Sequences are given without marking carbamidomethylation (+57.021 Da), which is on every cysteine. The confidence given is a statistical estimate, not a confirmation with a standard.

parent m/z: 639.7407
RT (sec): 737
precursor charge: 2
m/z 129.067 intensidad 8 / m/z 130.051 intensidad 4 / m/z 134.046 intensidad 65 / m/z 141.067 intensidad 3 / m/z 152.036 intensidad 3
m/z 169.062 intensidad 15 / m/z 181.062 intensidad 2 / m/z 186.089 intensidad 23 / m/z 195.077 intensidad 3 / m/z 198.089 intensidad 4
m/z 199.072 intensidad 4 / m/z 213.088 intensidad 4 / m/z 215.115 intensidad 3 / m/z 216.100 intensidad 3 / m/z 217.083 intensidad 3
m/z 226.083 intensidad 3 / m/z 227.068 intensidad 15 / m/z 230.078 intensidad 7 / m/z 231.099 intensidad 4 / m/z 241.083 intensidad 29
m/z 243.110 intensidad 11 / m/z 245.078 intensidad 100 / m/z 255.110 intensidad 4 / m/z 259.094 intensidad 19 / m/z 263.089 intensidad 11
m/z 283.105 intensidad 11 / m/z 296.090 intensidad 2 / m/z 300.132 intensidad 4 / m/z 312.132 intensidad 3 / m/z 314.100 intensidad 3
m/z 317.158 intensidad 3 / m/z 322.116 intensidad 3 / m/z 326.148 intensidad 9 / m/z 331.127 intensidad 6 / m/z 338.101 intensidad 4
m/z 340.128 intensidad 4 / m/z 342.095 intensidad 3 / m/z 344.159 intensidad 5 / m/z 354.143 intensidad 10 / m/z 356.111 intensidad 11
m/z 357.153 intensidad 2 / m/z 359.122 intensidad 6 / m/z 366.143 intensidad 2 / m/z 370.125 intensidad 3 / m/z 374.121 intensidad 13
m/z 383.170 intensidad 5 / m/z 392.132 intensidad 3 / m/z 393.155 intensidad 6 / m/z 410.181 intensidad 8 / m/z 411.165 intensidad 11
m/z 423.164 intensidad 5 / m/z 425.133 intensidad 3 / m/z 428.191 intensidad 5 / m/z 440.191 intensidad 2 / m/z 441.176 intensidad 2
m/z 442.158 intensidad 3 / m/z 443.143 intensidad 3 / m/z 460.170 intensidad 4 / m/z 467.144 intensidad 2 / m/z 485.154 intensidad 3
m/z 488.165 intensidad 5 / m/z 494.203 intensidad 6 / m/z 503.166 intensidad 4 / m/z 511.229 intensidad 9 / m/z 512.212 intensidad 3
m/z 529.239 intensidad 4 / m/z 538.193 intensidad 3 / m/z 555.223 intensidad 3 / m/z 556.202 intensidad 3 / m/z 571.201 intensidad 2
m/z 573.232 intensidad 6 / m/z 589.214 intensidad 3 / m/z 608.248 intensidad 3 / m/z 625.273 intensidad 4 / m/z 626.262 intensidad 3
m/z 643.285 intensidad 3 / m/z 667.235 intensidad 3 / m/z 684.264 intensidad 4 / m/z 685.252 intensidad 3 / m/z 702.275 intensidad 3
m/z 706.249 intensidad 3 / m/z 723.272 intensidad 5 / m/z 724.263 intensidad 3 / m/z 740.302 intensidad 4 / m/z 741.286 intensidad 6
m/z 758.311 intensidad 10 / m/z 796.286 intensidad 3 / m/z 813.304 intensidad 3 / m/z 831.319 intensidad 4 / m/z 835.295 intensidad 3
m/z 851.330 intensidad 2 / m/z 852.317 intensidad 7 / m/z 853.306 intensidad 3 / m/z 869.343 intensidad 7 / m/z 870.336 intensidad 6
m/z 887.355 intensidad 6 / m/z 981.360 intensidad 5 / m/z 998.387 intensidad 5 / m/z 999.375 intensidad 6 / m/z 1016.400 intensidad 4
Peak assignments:
m/z 134.05: y1
m/z 263.09: y2
m/z 392.13: y3
m/z 186.09: b2
m/z 243.11: b3
m/z 300.13: b4
m/z 357.15: b5
m/z 428.19: b6
m/z 529.24: b7
m/z 643.29: b8
m/z 758.31: b9
m/z 887.36: b10
m/z 1016.40: b11
m/z 245.08: y2-H2O
m/z 374.12: y3-H2O
m/z 503.17: y4-H2O
m/z 169.06: b2-NH3
m/z 226.08: b3-NH3
m/z 283.11: b4-NH3
m/z 340.13: b5-NH3
m/z 410.18: b6-H2O
m/z 411.17: b6-NH3
m/z 511.23: b7-H2O
m/z 512.21: b7-NH3
m/z 625.27: b8-H2O
m/z 626.26: b8-NH3
m/z 740.30: b9-H2O
m/z 741.29: b9-NH3
m/z 869.34: b10-H2O
m/z 870.34: b10-NH3
m/z 998.39: b11-H2O
m/z 999.38: b11-NH3
m/z 215.12: a3
m/z 129.07: internal GA
m/z 198.09: internal TN-H2O
m/z 216.10: internal TN
m/z 230.08: internal ND
m/z 231.10: internal EE-CO
m/z 241.08: internal EE-H2O
m/z 259.09: internal EE
m/z 331.13: internal TND
m/z 344.16: internal GATN
m/z 359.12: internal NDE
m/z 460.17: internal TNDE
m/z 488.17: internal NDEE
Top candidate: GQGGGATNDEEED (70%) or QGGGGATNDEEED (25%)
These differ by one swap of neighbours.

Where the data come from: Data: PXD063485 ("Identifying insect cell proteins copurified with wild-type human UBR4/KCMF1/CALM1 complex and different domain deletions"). The sample derives from Trichoplusia ni. Cleaved with trypsin. Instrument: Orbitrap Exploris 480, HCD.